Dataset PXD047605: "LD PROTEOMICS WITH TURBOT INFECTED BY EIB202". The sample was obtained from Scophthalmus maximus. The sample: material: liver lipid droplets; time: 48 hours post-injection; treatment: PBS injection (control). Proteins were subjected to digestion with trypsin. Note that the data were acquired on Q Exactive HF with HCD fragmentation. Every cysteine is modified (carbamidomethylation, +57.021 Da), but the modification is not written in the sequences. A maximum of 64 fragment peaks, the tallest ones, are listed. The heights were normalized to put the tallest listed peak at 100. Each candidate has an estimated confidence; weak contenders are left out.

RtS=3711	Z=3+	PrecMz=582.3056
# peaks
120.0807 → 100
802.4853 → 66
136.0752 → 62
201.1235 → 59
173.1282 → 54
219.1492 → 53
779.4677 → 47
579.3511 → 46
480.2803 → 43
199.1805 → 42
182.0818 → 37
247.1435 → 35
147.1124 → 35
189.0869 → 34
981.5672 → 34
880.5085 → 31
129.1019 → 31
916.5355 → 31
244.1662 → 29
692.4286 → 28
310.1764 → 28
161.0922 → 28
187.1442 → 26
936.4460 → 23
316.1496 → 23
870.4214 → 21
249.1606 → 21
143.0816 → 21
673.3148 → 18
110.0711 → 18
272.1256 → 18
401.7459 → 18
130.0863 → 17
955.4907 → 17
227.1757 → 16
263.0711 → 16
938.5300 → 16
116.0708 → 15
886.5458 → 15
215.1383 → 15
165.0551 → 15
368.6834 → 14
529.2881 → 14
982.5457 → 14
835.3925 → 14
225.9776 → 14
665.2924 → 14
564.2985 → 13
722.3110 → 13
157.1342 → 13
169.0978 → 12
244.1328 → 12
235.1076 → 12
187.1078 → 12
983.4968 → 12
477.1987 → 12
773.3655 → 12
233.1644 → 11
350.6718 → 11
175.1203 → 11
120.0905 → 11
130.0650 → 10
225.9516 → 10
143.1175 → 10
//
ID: STTIM[+15.9949]DVTTSLVGIYK
Confidence in the match: confident, 99%
PTMs: oxidation on M5 | Chemical formula: C76H129N17O27S | Monoisotopic mass: 1743.8965 Da | Error: -0.8 ppm | Precursor neutral mass: 1743.895 Da | Stretches of unproven order: S1-T2, T3-D6, G13-I14
Assignments: 147.11 -> y1 | 310.18 -> y2 | 480.28 -> y4 | 579.35 -> y5 | 692.43 -> y6 | 779.47 -> y7 | 880.51 -> y8 | 981.57 -> y9 | 189.09 -> b2 | 665.29 -> b6 | 129.10 -> y1-18 | 130.09 -> y1-17 | 272.13 -> b3-18 | 161.09 -> a2 | 316.15 -> internal DVT | 477.20 -> internal TIM[+15.9949]D | 136.08 -> Imm-Y